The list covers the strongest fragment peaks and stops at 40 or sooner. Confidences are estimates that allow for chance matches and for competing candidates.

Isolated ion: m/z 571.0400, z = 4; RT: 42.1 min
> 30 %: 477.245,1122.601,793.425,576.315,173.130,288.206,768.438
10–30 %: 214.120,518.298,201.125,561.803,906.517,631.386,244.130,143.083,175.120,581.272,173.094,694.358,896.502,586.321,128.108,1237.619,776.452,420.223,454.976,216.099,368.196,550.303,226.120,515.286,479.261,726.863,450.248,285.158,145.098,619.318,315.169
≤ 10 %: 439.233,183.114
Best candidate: VTTAAAAAATSQDPEQHLTELR - confident
Mods: none
Elemental formula: C95H157N29O36
Calculated monoisotopic mass: 2280.1346 Da
Error: -1.6 ppm
Share of listed intensity explained: 60%
Residues the ladder does not order: V1-T2, T3-A6, A8-T10, S11-Q12, P14-E15, T19-E20
Fragment matches: y1 +R 175.12, y2 +L 288.21, y4 +TE 518.30, y5 +L 631.39, y6 +H 768.44, y7 +Q 896.50, y9 +PE 1122.60, y9^2+ 561.80, y10 +D 1237.62, y10^2+ 619.32, y12^2+ +SQ 726.86, y20^3+ 694.36, b2 +VT 201.13, b6 515.29, b7 +A 586.32, b2-18 183.11, a2 173.13, AA internal 143.08, TA-28 internal 145.10, TA internal 173.09, AAA internal 214.12, SQ internal 216.10, TAA-18 internal 226.12, TAA internal 244.13, AAAA internal 285.16, TAAA internal 315.17

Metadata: The sample derives from Homo sapiens. Proteins were digested with trypsin. Precursor fragmentation: HCD.